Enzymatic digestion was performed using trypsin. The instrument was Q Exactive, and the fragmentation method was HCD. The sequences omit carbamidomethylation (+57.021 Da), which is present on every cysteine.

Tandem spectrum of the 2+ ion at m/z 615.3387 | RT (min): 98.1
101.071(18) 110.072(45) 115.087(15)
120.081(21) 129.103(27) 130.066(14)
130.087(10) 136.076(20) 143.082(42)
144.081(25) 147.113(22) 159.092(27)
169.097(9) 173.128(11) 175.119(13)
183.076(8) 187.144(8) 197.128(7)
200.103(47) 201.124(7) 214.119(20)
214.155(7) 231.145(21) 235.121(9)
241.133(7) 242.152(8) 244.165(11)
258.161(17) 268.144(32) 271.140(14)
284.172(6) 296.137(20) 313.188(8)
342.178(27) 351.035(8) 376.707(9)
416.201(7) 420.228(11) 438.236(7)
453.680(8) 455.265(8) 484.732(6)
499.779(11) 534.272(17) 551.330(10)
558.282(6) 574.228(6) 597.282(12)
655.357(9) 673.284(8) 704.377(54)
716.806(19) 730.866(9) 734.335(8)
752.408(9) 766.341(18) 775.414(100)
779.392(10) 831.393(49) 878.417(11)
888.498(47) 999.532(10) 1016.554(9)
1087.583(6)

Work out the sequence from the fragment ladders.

The neutral mass is 1228.663 Da for the 2+ precursor at m/z 615.3387.

y ladder (C-terminus first), start = water + proton (19.018):
y1 147.113: +128.095 = K
y3 420.228: +273.115 = a gap (could be C(+57.02) + L/I, or S + W, in either order)
y4 534.272: +114.044 = N
y6 704.377: +170.105 = a gap (could be A + V, or G + L/I, in either order)
y7 775.414: +71.037 = A
y8 888.498: +113.084 = L/I
y9 1016.554: +128.056 = Q
Last y ion to MH+: 213.12 = a gap (could be G + R, or N + V, in either order)

From the N-terminus, the b series, with one proton (1.007) as its origin:
b2 143.082: +142.075 = possibly A + A
b3 214.119: +71.037 = A
b4 342.178: +128.059 = Q
b5 455.265: +113.087 = L/I

Together the steps give <gap 142.075>AQLA<gap 170.105>N<gap 273.115>K, with each open stretch written as its mass. Leu and Ile weigh the same, so both are written L.

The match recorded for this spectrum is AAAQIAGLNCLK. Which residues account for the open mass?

142.075: AA, 142.074 by calculation
170.105: GL, 170.106 by calculation
273.115: C(cam)L, 273.115 by calculation
Calculated mass 1228.660 Da; observed 1228.663 Da.

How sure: 99%
Peaks accounted for:
mz,ion
101.071,immonium Q
115.087,a_2
129.103,y_1-H2O
130.087,y_1-NH3
143.082,b_2
147.113,y_1
214.119,b_3
242.152,internal IAG
271.140,internal AAQ
313.188,internal AQI
342.178,b_4
420.228,y_3
438.236,b_5-NH3
455.265,b_5
534.272,y_4
704.377,y_6
775.414,y_7
888.498,y_8
999.532,y_9-NH3
1016.554,y_9